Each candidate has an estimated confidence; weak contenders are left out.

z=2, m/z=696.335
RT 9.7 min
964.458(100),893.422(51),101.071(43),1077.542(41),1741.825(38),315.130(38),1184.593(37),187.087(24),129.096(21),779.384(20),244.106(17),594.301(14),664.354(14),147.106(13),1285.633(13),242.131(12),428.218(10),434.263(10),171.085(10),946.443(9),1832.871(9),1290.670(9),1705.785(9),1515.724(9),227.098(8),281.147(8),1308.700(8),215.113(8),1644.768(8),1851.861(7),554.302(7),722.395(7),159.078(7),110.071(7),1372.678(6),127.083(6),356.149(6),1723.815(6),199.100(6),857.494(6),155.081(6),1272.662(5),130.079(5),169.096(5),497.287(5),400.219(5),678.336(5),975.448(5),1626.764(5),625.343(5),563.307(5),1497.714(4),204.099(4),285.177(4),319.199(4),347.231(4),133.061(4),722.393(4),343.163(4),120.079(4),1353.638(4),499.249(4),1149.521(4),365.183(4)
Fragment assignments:
347.231 → y3 +SLK
434.263 → y4 +S
563.307 → y5 +E
664.354 → y6 +T
779.384 → y7 +D
893.422 → y8 +N
964.458 → y9 +A
1077.542 → y10 +L
315.130 → b3 +ADQ
428.218 → b4 +L
499.249 → b5 +A
946.443 → y9-H2O
594.301 → y11-H2O²⁺
159.078 → a2
400.219 → a4
101.071 → Q immonium
Best match: ADQLANDTESSLK, 99%
Monoisotopic mass: 1390.6576 Da
Intensity explained: 47%
Bond coverage: 8 of 12
Stretches of unproven order: A1-Q3, S11-K13

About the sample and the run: The peptides come from proteins digested with trypsin.